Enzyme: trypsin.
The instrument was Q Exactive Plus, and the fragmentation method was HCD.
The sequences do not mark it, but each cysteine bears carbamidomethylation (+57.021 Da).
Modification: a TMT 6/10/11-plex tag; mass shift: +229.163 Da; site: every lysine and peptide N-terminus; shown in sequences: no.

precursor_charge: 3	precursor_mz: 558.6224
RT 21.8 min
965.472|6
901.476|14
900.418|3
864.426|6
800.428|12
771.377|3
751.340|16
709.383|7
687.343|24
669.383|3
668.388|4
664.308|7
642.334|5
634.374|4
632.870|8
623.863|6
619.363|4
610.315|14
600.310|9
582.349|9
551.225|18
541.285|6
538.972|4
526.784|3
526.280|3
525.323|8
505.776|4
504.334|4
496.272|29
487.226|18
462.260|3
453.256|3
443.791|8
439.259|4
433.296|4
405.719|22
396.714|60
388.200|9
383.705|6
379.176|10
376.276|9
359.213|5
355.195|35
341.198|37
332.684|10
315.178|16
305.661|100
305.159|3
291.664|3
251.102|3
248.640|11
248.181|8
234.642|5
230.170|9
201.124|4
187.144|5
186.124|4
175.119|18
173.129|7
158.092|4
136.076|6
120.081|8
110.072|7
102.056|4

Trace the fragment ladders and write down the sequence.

A neutral mass of 1672.845 Da follows from the precursor at m/z 558.6224 with charge 3+.

y ladder as read from the C-terminus, with water plus a proton (19.018) as the base:
y1 175.119: +156.101 = R
y3 379.176: +204.057 = possibly G + M(+15.99)
y5 551.225: +172.049 = possibly D + G
y6 664.308: +113.083 = L/I
y7 751.340: +87.032 = S
y8 864.426: +113.086 = L/I
y9 965.472: +101.046 = T
How far from the last y ion to MH+? 708.38 = a gap of unknown composition

Reading from the N-terminal end, the b series starts at a proton (1.007):
b1 359.213: +358.206 = E with the terminal +229.16
b2 496.272: +137.059 = H
b3 610.315: +114.043 = N
b4 709.383: +99.068 = V

Combined: EHNVTLSL[gap 172.049][gap 204.057]R. These steps give only the mass of each gap. I and L are not distinguished.

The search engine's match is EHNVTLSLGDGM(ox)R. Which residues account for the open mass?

172.049 = GD (calculated 172.048)
204.057 = GM(ox) (calculated 204.057)
The peptide's calculated mass is 1672.841 Da.

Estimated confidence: 99%
Peak assignments: b3 2+ at 305.661, b5-H2O 2+ at 396.714, b4 2+ at 355.195, b2 at 496.272, y7-CH4SO at 687.343, b5 2+ at 405.719, y5-CH4SO at 487.226, y1 at 175.119, y5 at 551.225, y7 at 751.340, y3-CH4SO at 315.178, y9-CH4SO at 901.476, b3 at 610.315, y8-CH4SO at 800.428, b2 2+ at 248.640, y3 at 379.176, intact tag at 230.170, y6-CH4SO at 600.310, y6 at 664.308, imm(H) at 110.072, b4 at 709.383, internal-VT-CO at 173.129, y9 at 965.472, y8 at 864.426, b1 at 359.213, internal-VT at 201.124, imm(E) at 102.056, y1-NH3 at 158.092, b7 2+ at 505.776, b6-H2O 2+ at 453.256, b6 2+ at 462.260